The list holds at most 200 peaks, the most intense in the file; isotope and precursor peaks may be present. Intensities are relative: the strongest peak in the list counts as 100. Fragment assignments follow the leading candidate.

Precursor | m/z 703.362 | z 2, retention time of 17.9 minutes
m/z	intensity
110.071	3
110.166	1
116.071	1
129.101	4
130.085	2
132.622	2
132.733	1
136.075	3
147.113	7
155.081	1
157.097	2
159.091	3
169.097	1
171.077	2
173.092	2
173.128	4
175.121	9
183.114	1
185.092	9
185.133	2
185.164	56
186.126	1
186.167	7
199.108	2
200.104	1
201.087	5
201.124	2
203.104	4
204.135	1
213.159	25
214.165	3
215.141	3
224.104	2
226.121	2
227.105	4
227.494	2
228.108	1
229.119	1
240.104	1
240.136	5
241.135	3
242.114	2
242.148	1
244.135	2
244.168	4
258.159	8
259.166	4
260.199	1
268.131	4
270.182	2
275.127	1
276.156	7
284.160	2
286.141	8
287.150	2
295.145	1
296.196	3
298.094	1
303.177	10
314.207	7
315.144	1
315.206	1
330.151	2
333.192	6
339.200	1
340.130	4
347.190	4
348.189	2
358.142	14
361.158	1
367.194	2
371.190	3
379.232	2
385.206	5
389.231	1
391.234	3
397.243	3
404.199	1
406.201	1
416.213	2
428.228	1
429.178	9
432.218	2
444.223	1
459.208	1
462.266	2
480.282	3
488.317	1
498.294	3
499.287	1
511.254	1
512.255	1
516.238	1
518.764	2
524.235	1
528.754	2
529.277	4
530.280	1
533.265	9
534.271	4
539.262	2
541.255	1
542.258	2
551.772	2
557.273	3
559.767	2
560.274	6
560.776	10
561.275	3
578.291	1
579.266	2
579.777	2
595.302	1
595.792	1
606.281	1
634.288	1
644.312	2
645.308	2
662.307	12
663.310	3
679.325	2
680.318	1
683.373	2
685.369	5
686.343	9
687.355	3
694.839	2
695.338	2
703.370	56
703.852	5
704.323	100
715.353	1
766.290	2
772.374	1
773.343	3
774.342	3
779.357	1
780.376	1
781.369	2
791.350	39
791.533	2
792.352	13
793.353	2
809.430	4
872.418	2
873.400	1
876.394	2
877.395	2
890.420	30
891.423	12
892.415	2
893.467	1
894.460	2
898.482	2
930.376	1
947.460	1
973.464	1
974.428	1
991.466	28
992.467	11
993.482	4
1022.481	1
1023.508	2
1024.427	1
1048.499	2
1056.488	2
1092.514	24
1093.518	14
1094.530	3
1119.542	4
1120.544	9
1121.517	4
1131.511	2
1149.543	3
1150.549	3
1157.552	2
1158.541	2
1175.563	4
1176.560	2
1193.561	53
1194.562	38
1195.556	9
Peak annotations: 175.121 [y1], 303.177 [y2], 432.218 [y3], 533.265 [y4], 662.307 [y5], 791.350 [y6], 890.420 [y7], 991.466 [y8], 1092.514 [y9], 1193.561 [y10], 213.159 [b2], 314.207 [b3], 516.238 [y4-NH3], 773.343 [y6-H2O], 872.418 [y7-H2O], 873.400 [y7-NH3], 973.464 [y8-H2O], 1175.563 [y10-H2O], 296.196 [b3-H2O], 397.243 [b4-H2O], 498.294 [b5-H2O], 185.164 [a2], 173.128 [internal TV-CO], 183.114 [internal TV-H2O], 185.092 [internal TT-H2O], 201.124 [internal TV], 203.104 [internal TT], 215.141 [internal IT], 229.119 [internal VE], 459.208 [internal TVEE], 186.167 [a2 isotope], 534.271 [y4 isotope], 663.310 [y5 isotope], 774.342 [y6-H2O isotope], 792.352 [y6 isotope], 793.353 [y6 2nd isotope], 891.423 [y7 isotope], 992.467 [y8 isotope], 1093.518 [y9 isotope], 1094.530 [y9 2nd isotope], 1176.560 [y10-H2O isotope], 1194.562 [y10 isotope], 1195.556 [y10 2nd isotope]
Putative peptide: VITTTVEETEQR, 99%
Modified residues: none
Molecular formula: C58H100N16O24
Explained intensity: 48%
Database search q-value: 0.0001
Source protein: Epiplakin 1 (EPPK1, A0A3Q1LMV9)
Neutral mass: 1404.709 Da
Order taken from the database: V1-I2

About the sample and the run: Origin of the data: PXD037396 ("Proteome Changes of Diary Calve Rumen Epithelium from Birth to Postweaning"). Biological source: Bos taurus. Experimental condition: strain: Holstein; material: rumen epithelium. The enzyme used for digestion was trypsin. How were the spectra acquired? On Q Exactive HF, using HCD.